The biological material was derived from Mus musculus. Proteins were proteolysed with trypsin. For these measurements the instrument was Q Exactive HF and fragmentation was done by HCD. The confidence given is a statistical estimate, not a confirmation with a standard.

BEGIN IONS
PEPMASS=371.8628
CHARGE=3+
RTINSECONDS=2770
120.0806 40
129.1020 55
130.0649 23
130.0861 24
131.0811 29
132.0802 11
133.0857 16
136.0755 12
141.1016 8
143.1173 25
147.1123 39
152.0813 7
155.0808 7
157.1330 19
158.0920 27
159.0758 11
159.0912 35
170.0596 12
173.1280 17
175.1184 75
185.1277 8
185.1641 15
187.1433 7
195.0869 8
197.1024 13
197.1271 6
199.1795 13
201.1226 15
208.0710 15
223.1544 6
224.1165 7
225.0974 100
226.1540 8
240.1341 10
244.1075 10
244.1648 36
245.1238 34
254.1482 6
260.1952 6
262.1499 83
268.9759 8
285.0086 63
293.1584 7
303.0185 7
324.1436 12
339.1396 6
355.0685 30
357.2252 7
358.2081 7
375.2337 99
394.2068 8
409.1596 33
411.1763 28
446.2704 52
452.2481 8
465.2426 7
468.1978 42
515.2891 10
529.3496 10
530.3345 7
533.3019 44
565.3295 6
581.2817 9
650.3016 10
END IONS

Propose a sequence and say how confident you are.
#1 SHWGLSALSR (0.99)

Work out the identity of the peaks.
131.0811 internal-SA-CO | 157.1330 internal-AL-CO | 158.0920 y1-NH3 | 159.0758 internal-SA | 159.0912 imm(W) | 173.1280 internal-LS-CO | 175.1184 y1 | 185.1277 internal-AL | 197.1024 a2 | 201.1226 internal-LS | 225.0974 b2 | 244.1075 internal-WG | 245.1238 y2-NH3 | 262.1499 y2 | 324.1436 internal-HW | 357.2252 y3-H2O | 358.2081 y3-NH3 | 375.2337 y3 | 411.1763 b3 | 446.2704 y4 | 468.1978 b4 | 515.2891 y5-H2O | 533.3019 y5 | 581.2817 b5 | 650.3016 b6-H2O

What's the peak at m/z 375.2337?
m/z 375.2337 corresponds to y3, i.e. the last 3 residues (LSR), charge 1+.

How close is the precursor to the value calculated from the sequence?
Using the theoretical m/z of 371.8648, one obtains an error of -5.5 ppm.

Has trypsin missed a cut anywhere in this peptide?
No missed cleavages.